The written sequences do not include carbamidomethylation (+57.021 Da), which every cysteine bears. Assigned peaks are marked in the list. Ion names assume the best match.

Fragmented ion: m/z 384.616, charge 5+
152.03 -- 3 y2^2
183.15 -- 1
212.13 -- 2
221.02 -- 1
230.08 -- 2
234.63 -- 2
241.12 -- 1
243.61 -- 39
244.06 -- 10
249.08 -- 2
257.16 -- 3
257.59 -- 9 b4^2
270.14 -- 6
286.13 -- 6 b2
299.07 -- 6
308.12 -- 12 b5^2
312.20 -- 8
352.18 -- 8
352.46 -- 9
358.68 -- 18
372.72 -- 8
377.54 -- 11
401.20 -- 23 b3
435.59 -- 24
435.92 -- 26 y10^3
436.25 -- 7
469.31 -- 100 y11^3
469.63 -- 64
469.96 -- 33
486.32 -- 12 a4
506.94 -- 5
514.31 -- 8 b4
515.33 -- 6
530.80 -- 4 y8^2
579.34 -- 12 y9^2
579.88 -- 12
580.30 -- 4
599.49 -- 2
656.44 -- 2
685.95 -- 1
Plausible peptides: {"REDITFPIRPYVERK": "confident"}
Formula: C87H139N25O24; Calculated mass: 1918.0425 Da; Explained intensity: 42%; Neutral mass: 1918.044 Da

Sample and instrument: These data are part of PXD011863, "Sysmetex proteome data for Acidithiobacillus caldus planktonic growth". Sampled organism(s): Acidithiobacillus caldus. The digesting enzyme was trypsin. What were the spectra measured on? LTQ Orbitrap Elite. Fragment m/z values are accurate only to about 0.5.